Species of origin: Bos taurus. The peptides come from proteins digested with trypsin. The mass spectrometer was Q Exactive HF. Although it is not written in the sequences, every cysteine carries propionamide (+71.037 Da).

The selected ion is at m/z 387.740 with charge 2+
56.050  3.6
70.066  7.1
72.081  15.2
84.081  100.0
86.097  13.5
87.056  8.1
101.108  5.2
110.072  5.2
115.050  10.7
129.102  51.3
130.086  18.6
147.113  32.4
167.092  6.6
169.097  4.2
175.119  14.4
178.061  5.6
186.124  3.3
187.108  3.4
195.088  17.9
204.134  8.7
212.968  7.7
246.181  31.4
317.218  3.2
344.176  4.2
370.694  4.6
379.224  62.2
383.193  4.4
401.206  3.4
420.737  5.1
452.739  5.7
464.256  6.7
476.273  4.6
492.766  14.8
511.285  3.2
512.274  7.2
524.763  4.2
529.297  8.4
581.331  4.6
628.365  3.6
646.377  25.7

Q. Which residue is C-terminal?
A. Lysine, i.e. K.

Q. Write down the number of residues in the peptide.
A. 7 residues.

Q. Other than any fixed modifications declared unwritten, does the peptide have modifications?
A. None to report.

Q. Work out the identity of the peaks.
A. 72.081 = immonium V, 84.081 = immonium K-NH3, 86.097 = immonium L/I, 101.108 = a1, 129.102 = y1-H2O, 130.086 = y1-NH3, 147.113 = y1, 169.097 = b2-NH3, 186.124 = b2, 246.181 = y2, 379.224 = parent-NH3^2, 401.206 = internal GLTE, 476.273 = y4, 511.285 = b5-H2O, 512.274 = b5-NH3, 529.297 = b5, 628.365 = b6, 646.377 = y6

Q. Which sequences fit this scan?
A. KGLTEVK, secure

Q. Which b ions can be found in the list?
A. b2, b5 and b6.

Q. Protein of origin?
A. Acetyl-CoA acetyltransferase 2 (ACAT2, Q17QI3), residues 211 to 217.

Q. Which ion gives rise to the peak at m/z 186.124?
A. Peak at m/z 186.124, assigned b2: the first 2 residues (KG), charge 1+.

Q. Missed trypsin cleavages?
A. 1, located after K1.